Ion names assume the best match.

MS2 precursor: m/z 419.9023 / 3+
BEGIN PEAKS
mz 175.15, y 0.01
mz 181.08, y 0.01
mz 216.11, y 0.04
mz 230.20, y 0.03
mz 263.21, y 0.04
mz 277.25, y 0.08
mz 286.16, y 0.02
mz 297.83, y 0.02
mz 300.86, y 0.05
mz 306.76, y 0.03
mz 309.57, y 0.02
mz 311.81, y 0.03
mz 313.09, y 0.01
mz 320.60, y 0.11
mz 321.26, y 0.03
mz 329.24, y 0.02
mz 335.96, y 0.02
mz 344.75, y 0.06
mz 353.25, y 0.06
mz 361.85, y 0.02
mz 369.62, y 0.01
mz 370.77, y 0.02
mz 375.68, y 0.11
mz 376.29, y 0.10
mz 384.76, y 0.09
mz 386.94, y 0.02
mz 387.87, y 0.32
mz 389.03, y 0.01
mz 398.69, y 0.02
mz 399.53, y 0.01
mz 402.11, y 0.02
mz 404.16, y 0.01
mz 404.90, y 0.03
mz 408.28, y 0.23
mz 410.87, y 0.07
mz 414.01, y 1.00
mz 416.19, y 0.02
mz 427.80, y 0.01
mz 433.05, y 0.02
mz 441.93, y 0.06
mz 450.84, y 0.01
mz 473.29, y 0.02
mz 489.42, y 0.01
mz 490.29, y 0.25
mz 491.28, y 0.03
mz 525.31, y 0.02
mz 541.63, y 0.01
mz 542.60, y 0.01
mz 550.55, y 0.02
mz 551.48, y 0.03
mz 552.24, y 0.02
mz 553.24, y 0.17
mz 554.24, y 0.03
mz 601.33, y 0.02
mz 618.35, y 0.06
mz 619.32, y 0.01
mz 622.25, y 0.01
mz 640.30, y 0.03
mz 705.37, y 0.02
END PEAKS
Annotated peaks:
376.29: y1 +K[+229.1629]
490.29: y2 +N
618.35: y3 +Q
353.25: y4^2 +S
553.24: b3 +[+229.1629]-GEH
277.25: b3^2
640.30: b4 +S
320.60: b4^2
384.76: b5^2 +Q
441.93: b6^2 +N
601.33: y3-NH3
375.68: b5-H2O^2
414.01: precursor-H2O^3
491.28: y2 isotope
554.24: b3 isotope
619.32: y3 isotope
Shortlist: {"[+229.1629]-GEHSQNK[+229.1629]": "99%"}
Mods: a TMT 6/10/11-plex tag on the N-terminus and a TMT 6/10/11-plex tag on K7
Elemental formula: C47[13C]8H90N14[15N]2O17
Calculated monoisotopic mass: 1256.6879 Da
Explained intensity: 60%
Backbone bonds with an ion: 4 of 6
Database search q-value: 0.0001
Protein: LIM domain and actin-binding protein 1 (Lima1, F1LR10)
Residues: 204-210
Neutral mass: 1256.685 Da
Residues the ladder does not order: G1-H3

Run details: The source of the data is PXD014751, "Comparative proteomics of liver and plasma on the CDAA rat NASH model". Sampled organism(s): Rattus norvegicus. Experimental condition: strain: Han Wistar (RjHan:WI); time: 12 weeks on diet; diet: CDAA and CSAA animals mixed in one TMT plex. The digestion used trypsin. The measurements used Orbitrap Fusion Lumos as the mass spectrometer and CID for fragmentation. The fragment scans are low resolution (about ±0.5 m/z).